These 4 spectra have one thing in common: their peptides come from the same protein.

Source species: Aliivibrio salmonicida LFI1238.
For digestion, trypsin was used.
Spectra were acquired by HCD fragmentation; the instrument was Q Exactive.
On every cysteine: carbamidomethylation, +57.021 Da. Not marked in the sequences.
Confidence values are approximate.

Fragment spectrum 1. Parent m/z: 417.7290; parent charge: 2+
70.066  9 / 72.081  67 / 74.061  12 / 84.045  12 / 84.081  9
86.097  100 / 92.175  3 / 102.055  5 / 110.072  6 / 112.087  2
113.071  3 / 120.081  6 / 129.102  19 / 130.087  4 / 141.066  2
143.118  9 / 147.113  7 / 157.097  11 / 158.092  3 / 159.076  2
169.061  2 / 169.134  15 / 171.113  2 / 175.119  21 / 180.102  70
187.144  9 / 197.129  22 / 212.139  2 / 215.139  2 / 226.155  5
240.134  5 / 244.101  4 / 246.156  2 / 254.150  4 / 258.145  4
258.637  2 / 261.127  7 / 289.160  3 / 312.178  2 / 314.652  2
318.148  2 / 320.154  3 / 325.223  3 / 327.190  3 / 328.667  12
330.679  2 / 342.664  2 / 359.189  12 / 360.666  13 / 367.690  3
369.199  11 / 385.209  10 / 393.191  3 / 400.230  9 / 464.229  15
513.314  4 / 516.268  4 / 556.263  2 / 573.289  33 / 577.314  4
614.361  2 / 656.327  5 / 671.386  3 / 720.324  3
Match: VGTLAM(+15.99)AR 99%
Explained peaks: 86.10: L/I immonium | 72.08: V immonium | 197.13: TL-H2O internal | 175.12: y1 | 129.10: a2 | 464.23: y4 | 74.06: T immonium | 359.19: y7-H2O 2+ | 157.10: b2 | 400.23: y4-CH4SO | 187.14: TL-CO internal | 240.13: b3-H2O | 577.31: y5 | 258.15: b3 | 513.31: y5-CH4SO | 393.19: y3 | 671.39: y7-CH4SO | 289.16: y5 2+ | 158.09: y1-NH3 | 141.07: GT-H2O internal | 246.16: y2 | 215.14: TL internal | 614.36: y6-CH4SO | 112.09: R-NH3 immonium | 330.68: y6-H2O 2+ | 159.08: GT internal
Likely also present: LM(+15.99)GFGHR (2+), giving 261.13: b2 | 312.18: y2 | 318.15: b3 | 369.20: y3 | 516.27: y4 | 573.29: y5 | 720.32: y6

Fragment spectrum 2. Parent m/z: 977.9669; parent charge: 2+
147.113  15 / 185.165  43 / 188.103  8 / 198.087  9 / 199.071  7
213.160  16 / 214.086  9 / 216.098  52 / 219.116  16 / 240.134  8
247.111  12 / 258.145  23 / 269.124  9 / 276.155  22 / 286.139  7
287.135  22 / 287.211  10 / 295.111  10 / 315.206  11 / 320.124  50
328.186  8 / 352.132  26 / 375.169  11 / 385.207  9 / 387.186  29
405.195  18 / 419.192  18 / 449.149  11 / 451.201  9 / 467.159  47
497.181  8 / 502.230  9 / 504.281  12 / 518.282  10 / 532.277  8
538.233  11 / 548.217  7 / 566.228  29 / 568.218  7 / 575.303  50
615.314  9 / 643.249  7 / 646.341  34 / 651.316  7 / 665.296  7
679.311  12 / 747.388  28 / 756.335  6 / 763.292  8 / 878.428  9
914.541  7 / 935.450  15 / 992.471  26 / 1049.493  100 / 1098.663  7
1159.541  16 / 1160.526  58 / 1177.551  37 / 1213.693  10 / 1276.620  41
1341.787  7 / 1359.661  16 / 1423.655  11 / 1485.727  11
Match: VIDGFM(+15.99)VQGGGMTAGLEEK 99%
Explained peaks: 1049.49: y11 | 1160.53: y12-NH3 | 575.30: y5 | 320.12: DGF internal | 467.16: DGFM(+15.99) internal | 185.17: a2 | 1276.62: y13 | 1177.55: y12 | 646.34: y6 | 387.19: y3-H2O | 747.39: y7 | 352.13: GFM(+15.99) internal | 992.47: y10 | 258.15: y2-H2O | 276.16: y2 | 405.20: y3 | 219.12: M(+15.99)V-CO internal | 213.16: b2 | 1359.66: y14-CH4SO | 1159.54: y12-H2O | 935.45: y9 | 147.11: y1 | 247.11: M(+15.99)V internal | 679.31: b6 | 504.28: a5 | 1423.66: y14 | 375.17: M(+15.99)VQ internal | 518.28: y4 | 295.11: FM(+15.99) internal | 451.20: GFM(+15.99)V internal | 385.21: b4 | 615.31: b6-CH4SO | 878.43: y8 | 532.28: b5 | 328.19: b3 | 286.14: IDG internal | 651.32: a6
Likely also present: EQSQAAKDAIAQILINSR (2+), giving 914.54: y8 | 1098.66: y10 | 1213.69: y11 | 1341.79: y12

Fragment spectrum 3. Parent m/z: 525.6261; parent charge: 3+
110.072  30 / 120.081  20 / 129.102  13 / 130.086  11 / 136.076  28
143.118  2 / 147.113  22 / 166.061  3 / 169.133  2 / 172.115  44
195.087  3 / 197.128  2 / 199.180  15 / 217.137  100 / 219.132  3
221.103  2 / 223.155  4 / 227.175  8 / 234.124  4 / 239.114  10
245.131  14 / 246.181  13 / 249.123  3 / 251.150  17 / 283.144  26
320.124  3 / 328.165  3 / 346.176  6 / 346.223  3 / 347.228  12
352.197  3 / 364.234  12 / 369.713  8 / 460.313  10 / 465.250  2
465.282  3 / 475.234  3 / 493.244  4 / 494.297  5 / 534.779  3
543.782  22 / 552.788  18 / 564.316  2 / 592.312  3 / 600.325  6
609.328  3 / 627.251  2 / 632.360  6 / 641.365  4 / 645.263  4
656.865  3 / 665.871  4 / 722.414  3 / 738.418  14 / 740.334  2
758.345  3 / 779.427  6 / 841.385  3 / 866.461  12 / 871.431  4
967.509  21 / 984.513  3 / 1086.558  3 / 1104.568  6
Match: MIILHTSFGDITVK 99%
Explained peaks: 217.14: a2 | 110.07: H immonium | 543.78: y10-H2O 2+ | 147.11: y1 | 967.51: y9 | 120.08: F immonium | 552.79: y10 2+ | 251.15: LH internal | 199.18: II-CO internal | 245.13: b2 | 129.10: y1-H2O | 246.18: y2 | 364.23: ILH internal | 866.46: y8 | 347.23: y3 | 130.09: y1-NH3 | 239.11: HT internal | 460.31: y4 | 227.18: II internal | 779.43: y7 | 600.33: y11-H2O 2+ | 1104.57: y10 | 632.36: y6 | 665.87: y12 2+ | 223.16: LH-CO internal | 609.33: y11 2+ | 656.87: y12-H2O 2+ | 465.28: ILHT internal | 1086.56: y10-H2O | 320.12: FGD internal | 722.41: y13 2+ | 352.20: LHT internal | 221.10: HT-H2O internal

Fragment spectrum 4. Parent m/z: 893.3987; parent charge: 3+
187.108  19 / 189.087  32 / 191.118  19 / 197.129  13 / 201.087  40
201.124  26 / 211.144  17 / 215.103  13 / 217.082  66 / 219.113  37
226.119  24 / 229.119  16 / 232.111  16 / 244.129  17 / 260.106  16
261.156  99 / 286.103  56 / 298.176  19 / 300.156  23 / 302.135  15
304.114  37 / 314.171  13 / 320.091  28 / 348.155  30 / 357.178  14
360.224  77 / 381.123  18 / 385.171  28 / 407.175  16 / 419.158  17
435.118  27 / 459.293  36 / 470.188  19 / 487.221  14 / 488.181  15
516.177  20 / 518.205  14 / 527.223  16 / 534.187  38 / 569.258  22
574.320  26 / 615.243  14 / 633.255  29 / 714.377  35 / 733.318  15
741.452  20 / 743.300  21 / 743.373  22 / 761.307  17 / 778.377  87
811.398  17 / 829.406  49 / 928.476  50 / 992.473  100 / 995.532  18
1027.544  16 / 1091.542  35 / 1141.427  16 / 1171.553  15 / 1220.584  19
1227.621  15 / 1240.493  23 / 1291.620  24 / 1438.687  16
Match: SESVDGWGYCVFAEVVDGM(+15.99)DVVNK 99%
Explained peaks: 992.47: y9 | 261.16: y2 | 778.38: y7 | 360.22: y3 | 217.08: b2 | 286.10: b3-H2O | 928.48: y9-CH4SO | 829.41: y8-CH4SO | 201.09: AE internal | 304.11: b3 | 219.11: FA internal | 459.29: y4 | 714.38: y7-CH4SO | 1091.54: y10 | 189.09: a2 | 348.16: FAE internal | 385.17: b4-H2O | 320.09: DGM(+15.99) internal | 435.12: DGM(+15.99)D internal | 201.12: EV-CO internal | 574.32: y5 | 1291.62: y12 | 300.16: AEV internal | 1240.49: b11 | 743.30: b7-H2O | 187.11: SV internal | 1220.58: y11 | 191.12: FA-CO internal | 381.12: GYC internal | 419.16: VDGM(+15.99) internal | 244.13: y2-NH3 | 761.31: b7 | 1141.43: b10 | 229.12: EV internal | 1438.69: y13 | 232.11: CV-CO internal | 1027.54: y10-CH4SO | 260.11: CV internal | 407.18: WGY internal | 302.14: SVD internal | 733.32: a7 | 1227.62: y12-CH4SO | 518.21: b5 | 215.10: VD internal | 314.17: VVD internal

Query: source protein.
Peptidyl-prolyl cis-trans isomerase (ppiB, B6EH42).

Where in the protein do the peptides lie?
MIILHTSFGDITVK (1-14), VIDGFMVQGGGMTAGLEEK (44-62), VGTLAMAR (80-87), SESVDGWGYCVFAEVVDGMDVVNK (112-135).

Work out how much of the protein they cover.
The covered part amounts to 65 of 165 residues (39%).